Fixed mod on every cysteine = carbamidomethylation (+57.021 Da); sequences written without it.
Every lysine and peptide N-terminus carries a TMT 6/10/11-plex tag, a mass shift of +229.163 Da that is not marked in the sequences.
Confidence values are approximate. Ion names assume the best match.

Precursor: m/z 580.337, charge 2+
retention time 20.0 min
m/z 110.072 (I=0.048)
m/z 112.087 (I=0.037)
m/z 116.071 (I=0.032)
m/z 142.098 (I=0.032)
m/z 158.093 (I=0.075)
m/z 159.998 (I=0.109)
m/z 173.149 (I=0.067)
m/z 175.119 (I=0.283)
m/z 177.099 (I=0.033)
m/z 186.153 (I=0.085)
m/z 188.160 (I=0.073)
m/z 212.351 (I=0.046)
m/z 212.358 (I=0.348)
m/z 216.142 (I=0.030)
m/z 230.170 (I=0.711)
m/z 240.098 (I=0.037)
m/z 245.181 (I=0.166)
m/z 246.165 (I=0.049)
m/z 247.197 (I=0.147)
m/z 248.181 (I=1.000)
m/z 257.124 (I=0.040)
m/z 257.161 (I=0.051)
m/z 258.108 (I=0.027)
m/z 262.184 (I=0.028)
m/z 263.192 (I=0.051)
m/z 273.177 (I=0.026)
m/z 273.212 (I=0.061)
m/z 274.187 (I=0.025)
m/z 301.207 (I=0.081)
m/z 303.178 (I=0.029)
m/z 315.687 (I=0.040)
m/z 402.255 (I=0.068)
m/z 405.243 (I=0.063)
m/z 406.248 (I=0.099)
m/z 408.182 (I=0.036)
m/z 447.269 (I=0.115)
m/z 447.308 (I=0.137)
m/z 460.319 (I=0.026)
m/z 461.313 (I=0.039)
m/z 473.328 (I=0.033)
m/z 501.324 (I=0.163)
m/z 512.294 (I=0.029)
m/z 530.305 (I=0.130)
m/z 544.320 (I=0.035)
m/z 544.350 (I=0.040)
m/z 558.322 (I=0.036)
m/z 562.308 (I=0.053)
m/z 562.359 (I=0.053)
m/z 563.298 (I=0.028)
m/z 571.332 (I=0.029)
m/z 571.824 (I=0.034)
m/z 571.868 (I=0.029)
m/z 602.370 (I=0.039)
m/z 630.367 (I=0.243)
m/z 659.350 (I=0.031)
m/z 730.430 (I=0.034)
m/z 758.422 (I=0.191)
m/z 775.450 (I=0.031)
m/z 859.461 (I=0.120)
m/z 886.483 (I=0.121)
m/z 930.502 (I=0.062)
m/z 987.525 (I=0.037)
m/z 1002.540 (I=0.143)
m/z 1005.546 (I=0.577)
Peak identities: 112.087 (imm(R-NH3)), 158.093 (y1-NH3), 175.119 (y1), 230.170 (whole tag), 257.161 (y2-NH3), 273.212 (a1), 274.187 (y2), 301.207 (b1), 402.255 (b2), 473.328 (a3), 501.324 (b3), 512.294 (y4-H2O), 530.305 (y4), 571.332 (prec-H2O++), 571.824 (prec-NH3++), 602.370 (a4), 630.367 (b4), 659.350 (y5), 730.430 (a5), 758.422 (b5), 859.461 (y7), 886.483 (b6)
Likeliest peptide: ATVEQQVR, probability 99%
Chemical formula: C46[13C]4H87N14[15N]O16
Monoisotopic mass: 1158.6560 Da
Explained intensity: 38%
Protein match: Protein RecA (recA, Q31RD9)
Protein's organism: Synechococcus elongatus

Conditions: Origin (species): Synechococcus elongatus PCC 7942 = FACHB-805. Recorded for this sample: strain: PCC 7942; method: TMT labelling, nanoLC-MS/MS Q Exactive HF-X, HCD DDA; mixed conditions: uninduced, 2 h induced, 4 h induced degron system (3 replicates each). Peptides were generated by digestion with trypsin.